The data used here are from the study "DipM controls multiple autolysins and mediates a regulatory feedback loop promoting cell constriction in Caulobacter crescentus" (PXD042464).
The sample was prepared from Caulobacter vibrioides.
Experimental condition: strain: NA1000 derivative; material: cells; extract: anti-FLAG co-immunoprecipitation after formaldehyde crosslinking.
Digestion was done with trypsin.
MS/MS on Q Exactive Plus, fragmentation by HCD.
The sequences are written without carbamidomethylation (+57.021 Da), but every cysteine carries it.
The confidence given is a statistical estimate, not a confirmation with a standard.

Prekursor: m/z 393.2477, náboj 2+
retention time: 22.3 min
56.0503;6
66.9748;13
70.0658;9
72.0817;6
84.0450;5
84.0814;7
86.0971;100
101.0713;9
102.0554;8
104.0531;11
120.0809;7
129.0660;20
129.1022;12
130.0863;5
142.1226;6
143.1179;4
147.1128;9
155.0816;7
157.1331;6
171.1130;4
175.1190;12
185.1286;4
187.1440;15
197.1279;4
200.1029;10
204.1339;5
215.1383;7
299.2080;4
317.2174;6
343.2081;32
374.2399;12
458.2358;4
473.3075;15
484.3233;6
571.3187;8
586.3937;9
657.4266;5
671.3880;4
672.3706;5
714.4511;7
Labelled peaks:
147.1128 y_1+
317.2174 y_3+
374.2399 y_4+
473.3075 y_5+
586.3937 y_6+
657.4266 y_7+
714.4511 y_8+
129.0660 b_2+
200.1029 b_3+
129.1022 y_1-H2O+
130.0863 y_1-NH3+
299.2080 y_3-H2O+
101.0713 a_2+
143.1179 internal GI-CO
157.1331 internal AL-CO
171.1130 internal GI
185.1286 internal AL
72.0817 immonium V
84.0814 immonium K-NH3
86.0971 immonium L/I
Best candidate: AGALVGGIK, 0.99
Modifications: none
Formula: C35H64N10O10
Precursor error: +0.2 ppm
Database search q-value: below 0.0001
Species: Caulobacter vibrioides
Order taken from the database: G7-I8